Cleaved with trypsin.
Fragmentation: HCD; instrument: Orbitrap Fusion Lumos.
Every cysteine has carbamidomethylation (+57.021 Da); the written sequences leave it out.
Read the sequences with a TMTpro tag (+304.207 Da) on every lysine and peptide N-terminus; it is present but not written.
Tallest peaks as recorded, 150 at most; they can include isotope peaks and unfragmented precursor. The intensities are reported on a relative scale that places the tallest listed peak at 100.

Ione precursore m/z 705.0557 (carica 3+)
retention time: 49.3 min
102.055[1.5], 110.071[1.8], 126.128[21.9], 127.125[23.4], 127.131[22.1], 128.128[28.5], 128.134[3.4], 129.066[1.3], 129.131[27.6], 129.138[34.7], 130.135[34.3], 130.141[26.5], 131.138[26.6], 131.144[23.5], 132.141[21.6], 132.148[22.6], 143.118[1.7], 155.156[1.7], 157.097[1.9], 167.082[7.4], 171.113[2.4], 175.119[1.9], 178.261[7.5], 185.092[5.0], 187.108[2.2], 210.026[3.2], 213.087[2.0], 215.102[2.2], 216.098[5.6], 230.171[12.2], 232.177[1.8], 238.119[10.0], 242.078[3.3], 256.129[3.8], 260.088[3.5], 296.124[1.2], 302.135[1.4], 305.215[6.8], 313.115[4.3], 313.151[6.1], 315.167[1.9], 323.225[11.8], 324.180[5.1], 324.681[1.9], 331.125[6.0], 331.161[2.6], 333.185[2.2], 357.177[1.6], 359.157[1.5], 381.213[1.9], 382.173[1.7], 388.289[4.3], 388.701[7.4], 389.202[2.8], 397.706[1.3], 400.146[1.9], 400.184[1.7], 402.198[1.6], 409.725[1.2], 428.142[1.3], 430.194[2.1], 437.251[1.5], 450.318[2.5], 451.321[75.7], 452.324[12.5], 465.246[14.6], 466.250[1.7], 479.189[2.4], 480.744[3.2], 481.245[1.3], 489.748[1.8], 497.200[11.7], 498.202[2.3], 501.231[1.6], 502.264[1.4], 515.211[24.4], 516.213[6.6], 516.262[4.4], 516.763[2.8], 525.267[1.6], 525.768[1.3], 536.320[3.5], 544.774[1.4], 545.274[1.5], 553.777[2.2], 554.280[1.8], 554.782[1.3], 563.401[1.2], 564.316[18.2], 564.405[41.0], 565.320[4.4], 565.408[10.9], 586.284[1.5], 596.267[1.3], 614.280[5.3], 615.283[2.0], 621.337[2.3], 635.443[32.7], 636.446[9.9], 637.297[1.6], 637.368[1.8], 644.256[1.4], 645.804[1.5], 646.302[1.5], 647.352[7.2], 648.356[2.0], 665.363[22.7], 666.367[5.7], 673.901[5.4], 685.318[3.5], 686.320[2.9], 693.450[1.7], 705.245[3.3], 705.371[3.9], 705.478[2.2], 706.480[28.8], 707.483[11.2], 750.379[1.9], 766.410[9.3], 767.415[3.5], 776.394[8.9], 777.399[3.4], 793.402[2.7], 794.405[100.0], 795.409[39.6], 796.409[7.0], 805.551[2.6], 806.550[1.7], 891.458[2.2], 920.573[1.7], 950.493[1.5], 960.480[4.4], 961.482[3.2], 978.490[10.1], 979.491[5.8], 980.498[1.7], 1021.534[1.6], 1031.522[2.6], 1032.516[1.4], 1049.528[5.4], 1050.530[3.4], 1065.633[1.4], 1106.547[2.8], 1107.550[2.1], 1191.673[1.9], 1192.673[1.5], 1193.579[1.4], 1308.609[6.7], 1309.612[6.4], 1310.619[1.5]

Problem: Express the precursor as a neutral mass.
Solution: Applying (m/z − 1.00728) × 3 yields 2112.145 Da.

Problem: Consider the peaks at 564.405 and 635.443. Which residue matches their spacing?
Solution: They sit 71.038 apart, and that matches alanine (A) (residue mass 71.037).

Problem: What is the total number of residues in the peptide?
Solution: Residues: 15.

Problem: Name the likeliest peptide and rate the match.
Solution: CVTEPSAGSDVAAIK (confidence 0.99)

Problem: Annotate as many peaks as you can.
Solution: 451.321 -> y1, 564.405 -> y2, 635.443 -> y3, 805.551 -> y5, 920.573 -> y6, 465.246 -> b1, 564.316 -> b2, 665.363 -> b3, 794.405 -> b4, 891.458 -> b5, 978.490 -> b6, 1049.528 -> b7, 1106.547 -> b8, 1193.579 -> b9, 1308.609 -> b10, 647.352 -> b3-18, 776.394 -> b4-18, 960.480 -> b6-18, 1031.522 -> b7-18, 437.251 -> a1, 536.320 -> a2, 637.368 -> a3, 766.410 -> a4, 950.493 -> a6, 1021.534 -> a7, 129.066 -> AG internal, 143.118 -> VA-28 internal, 157.097 -> PS-28 internal, 167.082 -> PS-18 internal, 171.113 -> VA internal, 185.092 -> PS internal, 187.108 -> DV-28 internal, 215.102 -> DV internal, 216.098 -> SAG internal, 238.119 -> PSA-18 internal, 242.078 -> GSD-18 internal, 256.129 -> PSA internal, 260.088 -> GSD internal, 302.135 -> SDV internal, 313.151 -> PSAG internal, 331.125 -> AGSD internal, 357.177 -> DVAA internal, 359.157 -> GSDV internal, 400.184 -> PSAGS internal, 515.211 -> PSAGSD internal, 102.055 -> immonium E, 305.215 -> cleaved tag, 126.128 -> tag reporter, 127.125 -> tag reporter, 127.131 -> tag reporter, 128.128 -> tag reporter, 128.134 -> tag reporter, 129.131 -> tag reporter, 129.138 -> tag reporter, 130.135 -> tag reporter, 130.141 -> tag reporter, 131.138 -> tag reporter, 131.144 -> tag reporter, 132.141 -> tag reporter, 132.148 -> tag reporter, 452.324 -> y1+i, 466.250 -> b1+i, 516.213 -> PSAGSD internal+i, 565.320 -> b2+i, 565.408 -> y2+i, 636.446 -> y3+i, 648.356 -> b3-18+i, 666.367 -> b3+i, 767.415 -> a4+i, 777.399 -> b4-18+i, 795.409 -> b4+i, 796.409 -> b4+2i, 806.550 -> y5+i, 961.482 -> b6-18+i, 979.491 -> b6+i, 980.498 -> b6+2i, 1032.516 -> b7-18+i, 1050.530 -> b7+i, 1107.550 -> b8+i, 1309.612 -> b10+i, 1310.619 -> b10+2i

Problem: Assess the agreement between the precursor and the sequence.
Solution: Using the theoretical m/z of 705.0533, one obtains an error of +3.3 ppm.

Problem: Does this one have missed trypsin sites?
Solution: Missed sites: 0.

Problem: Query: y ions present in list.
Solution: y1, y2, y3, y5 and y6.

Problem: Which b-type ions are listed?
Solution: b1, b2, b3, b4, b5, b6, b7, b8, b9 and b10.